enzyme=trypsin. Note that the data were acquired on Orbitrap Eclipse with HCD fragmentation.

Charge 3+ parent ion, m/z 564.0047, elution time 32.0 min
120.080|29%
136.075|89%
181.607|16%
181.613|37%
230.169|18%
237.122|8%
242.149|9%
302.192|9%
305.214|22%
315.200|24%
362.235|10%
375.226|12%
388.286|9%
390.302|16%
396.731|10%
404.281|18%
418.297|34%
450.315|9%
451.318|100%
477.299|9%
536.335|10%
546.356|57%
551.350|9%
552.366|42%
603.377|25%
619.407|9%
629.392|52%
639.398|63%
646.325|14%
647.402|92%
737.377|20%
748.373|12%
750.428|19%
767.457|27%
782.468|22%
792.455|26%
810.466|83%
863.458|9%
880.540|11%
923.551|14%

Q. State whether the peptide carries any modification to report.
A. Yes. Present: a TMTpro tag on the N-terminus and a TMTpro tag on K9.

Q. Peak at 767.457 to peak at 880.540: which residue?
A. Peak-to-peak difference 113.083; matches leucine or isoleucine (L/I), residue mass 113.084.

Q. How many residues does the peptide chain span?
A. 9 residues.

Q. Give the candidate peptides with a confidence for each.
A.
  (tmtpro)-IQTYLQSTK(tmtpro), almost certain, 99%

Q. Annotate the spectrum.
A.
y1 451.318
b3 647.402
Y immonium 136.075
b4 810.466
y3 639.398
b2 546.356
b3-H2O 629.392
y2 552.366
b1 418.297
y4 767.457
b4-H2O 792.455
whole tag 305.214
a4 782.468
y4-NH3 750.428
a1 390.302
b5 923.551
y4-H2O++ 375.226
y5 880.540
internal LQ 242.149
a3 619.407

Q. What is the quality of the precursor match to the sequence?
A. The computed m/z is 564.0059; the error is therefore -2.1 ppm.

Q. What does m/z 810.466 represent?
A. The ion b4 gives the peak at m/z 810.466; it corresponds to the first 4 residues (IQTY), charge 1+.